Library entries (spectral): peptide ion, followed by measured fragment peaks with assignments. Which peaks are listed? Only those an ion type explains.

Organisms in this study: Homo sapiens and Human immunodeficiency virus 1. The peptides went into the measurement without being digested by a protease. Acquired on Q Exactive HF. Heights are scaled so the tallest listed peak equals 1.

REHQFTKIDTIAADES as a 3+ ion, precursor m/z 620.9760
143.082 ... 0.05 [int AA]
187.071 ... 0.11 [int AD]
215.139 ... 0.05 [int TI]
217.082 ... 0.56 [y2-H2O]
235.093 ... 0.07 [y2]
245.077 ... 0.33 [int DE]
258.109 ... 0.09 [int AAD]
286.151 ... 0.05 [b2]
312.155 ... 0.05 [int IDT-H2O]
316.114 ... 0.06 [int ADE]
330.166 ... 0.04 [int IDT]
332.109 ... 0.13 [y3-H2O]
423.210 ... 0.15 [b3]
520.785 ... 0.05 [b8++]
551.268 ... 0.21 [b4]
698.336 ... 0.18 [b5]
781.375 ... 0.04 [b6-H2O]
799.384 ... 0.19 [b6]
927.481 ... 0.13 [b7]
1022.553 ... 0.05 [b8-H2O]
1040.564 ... 0.06 [b8]
1155.592 ... 0.26 [b9]
1238.626 ... 0.13 [b10-H2O]
1256.636 ... 0.23 [b10]
1341.728 ... 0.33 [a11]
1351.711 ... 0.19 [b11-H2O]
1369.722 ... 0.41 [b11]
1412.761 ... 0.28 [a12]
1422.748 ... 0.19 [b12-H2O]
1440.758 ... 0.41 [b12]
1483.802 ... 0.15 [a13]
1493.780 ... 0.09 [b13-H2O]
1511.794 ... 0.23 [b13]
1608.812 ... 0.08 [b14-H2O]
1626.823 ... 1.00 [b14]
1755.860 ... 0.09 [b15]
Match probability: 99%

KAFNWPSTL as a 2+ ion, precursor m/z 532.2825
74.060 ... 0.19 [Imm-T]
84.081 ... 0.39 [Imm-K-NH3]
86.097 ... 1.00 [Imm-L/I]
120.081 ... 0.48 [Imm-F]
132.102 ... 0.39 [y1]
215.139 ... 0.21 [y2-H2O]
233.150 ... 0.28 [y2]
417.234 ... 0.16 [y4]
444.223 ... 0.07 [b4-NH3]
630.303 ... 0.14 [b5-NH3]
647.329 ... 0.19 [b5]
744.381 ... 0.05 [b6]
813.403 ... 0.06 [b7-H2O]
831.412 ... 0.07 [b7]
Match probability: 99%

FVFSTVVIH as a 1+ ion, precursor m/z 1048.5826
269.161 ... 0.34 [y2]
368.229 ... 0.74 [y3]
387.223 ... 0.07 [int STVV]
435.223 ... 0.06 [int VFST]
467.298 ... 0.14 [y4]
564.281 ... 0.31 [b5-H2O]
568.345 ... 0.12 [y5]
582.292 ... 0.15 [b5]
653.365 ... 0.11 [a6]
655.376 ... 0.16 [y6]
663.350 ... 0.78 [b6-H2O]
681.360 ... 0.70 [b6]
752.433 ... 0.14 [a7]
762.417 ... 0.77 [b7-H2O]
780.427 ... 1.00 [b7]
802.444 ... 0.18 [y7]
865.514 ... 0.08 [a8]
875.502 ... 0.61 [b8-H2O]
893.511 ... 0.61 [b8]
1030.573 ... 0.39 [precursor-H2O]
Match probability: 99%